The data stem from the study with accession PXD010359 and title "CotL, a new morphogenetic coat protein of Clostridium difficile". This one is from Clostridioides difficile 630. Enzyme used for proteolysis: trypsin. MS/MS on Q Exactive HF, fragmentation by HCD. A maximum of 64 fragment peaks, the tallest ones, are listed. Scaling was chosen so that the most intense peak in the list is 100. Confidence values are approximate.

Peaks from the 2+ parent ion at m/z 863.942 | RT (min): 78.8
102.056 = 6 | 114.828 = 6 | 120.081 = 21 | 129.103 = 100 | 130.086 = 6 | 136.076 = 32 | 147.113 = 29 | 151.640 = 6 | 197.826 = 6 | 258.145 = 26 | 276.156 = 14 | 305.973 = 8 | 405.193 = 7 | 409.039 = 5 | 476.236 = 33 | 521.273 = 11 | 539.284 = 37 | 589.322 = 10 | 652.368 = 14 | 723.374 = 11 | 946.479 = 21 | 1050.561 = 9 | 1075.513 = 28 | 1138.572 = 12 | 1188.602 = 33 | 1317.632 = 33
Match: (pyro)-QAVKEIEEEVIAEEK (confidence 99%)
Mods: cyclisation to pyroglutamate on the N-terminus; Monoisotopic mass: 1725.8673 Da; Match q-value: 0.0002; From protein: Cell division protein FtsZ (ftsZ, Q182X9); Protein's organism: Clostridioides difficile; Neutral mass: 1725.869 Da; Order not fixed by the main ion series: Q1-V3, E8-V10, A12-E13
Ions assigned: 147.113 = y1, 276.156 = y2, 476.236 = y4, 589.322 = y5, 946.479 = y8, 1075.513 = y9, 1188.602 = y10, 1317.632 = y11, 723.374 = y12²⁺, 539.284 = b5, 652.368 = b6, 1138.572 = b10, 129.103 = y1-H2O, 130.086 = y1-NH3, 258.145 = y2-H2O, 521.273 = b5-H2O, 102.056 = immonium E